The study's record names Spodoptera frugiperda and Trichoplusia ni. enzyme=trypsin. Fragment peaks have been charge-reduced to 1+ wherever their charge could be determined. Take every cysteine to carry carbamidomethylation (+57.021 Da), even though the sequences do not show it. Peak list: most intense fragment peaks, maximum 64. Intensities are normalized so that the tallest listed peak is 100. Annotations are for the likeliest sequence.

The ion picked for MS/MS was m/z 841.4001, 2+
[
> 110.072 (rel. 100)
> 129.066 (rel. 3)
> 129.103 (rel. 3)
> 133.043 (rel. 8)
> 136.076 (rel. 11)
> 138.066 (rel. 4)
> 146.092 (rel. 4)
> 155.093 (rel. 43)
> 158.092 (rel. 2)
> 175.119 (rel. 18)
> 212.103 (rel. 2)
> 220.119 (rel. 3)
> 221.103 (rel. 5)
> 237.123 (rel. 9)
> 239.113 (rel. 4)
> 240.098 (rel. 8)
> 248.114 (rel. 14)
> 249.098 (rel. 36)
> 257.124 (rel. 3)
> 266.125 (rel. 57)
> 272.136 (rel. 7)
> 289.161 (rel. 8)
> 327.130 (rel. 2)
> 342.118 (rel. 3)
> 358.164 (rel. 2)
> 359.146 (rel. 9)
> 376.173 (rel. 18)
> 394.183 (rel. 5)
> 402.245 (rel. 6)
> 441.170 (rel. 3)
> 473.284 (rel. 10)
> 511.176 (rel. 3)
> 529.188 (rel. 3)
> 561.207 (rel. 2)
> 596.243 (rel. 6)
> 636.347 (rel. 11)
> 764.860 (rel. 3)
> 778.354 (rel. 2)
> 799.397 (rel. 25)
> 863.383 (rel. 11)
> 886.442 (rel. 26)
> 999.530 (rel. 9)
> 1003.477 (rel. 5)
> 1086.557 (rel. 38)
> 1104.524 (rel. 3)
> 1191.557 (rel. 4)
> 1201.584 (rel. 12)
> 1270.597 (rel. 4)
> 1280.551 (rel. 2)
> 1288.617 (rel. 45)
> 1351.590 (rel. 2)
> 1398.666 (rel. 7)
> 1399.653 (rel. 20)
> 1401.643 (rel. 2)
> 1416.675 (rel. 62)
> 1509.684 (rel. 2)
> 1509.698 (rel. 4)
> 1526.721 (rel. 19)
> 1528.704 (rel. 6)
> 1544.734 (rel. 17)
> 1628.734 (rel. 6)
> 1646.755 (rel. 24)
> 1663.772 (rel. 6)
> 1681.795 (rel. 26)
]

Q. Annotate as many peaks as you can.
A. 175.12 = y1, 289.16 = y2, 402.25 = y3, 473.28 = y4, 636.35 = y5, 886.44 = y7, 999.53 = y8, 1086.56 = y9, 1201.58 = y10, 1288.62 = y11, 1416.68 = y12, 1544.73 = y13, 266.13 = b2, 394.18 = b3, 596.24 = b5, 1280.55 = b11, 158.09 = y1-NH3, 272.14 = y2-NH3, 1270.60 = y11-H2O, 1398.67 = y12-H2O, 1399.65 = y12-NH3, 1526.72 = y13-H2O, 248.11 = b2-H2O, 249.10 = b2-NH3, 376.17 = b3-H2O, 778.35 = b7-H2O, 1681.80 = prec, 257.12 = int QQ, 110.07 = imm. H, 136.08 = imm. Y

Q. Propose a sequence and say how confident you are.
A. HQQSDSLSYYAINR
P(correct): 0.99
Competing matches: none in contention

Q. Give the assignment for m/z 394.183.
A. You are looking at b3 at m/z 394.183, which corresponds to the first 3 residues (HQQ), charge 1+.

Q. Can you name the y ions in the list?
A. y1, y2, y3, y4, y5, y7, y8, y9, y10, y11, y12 and y13.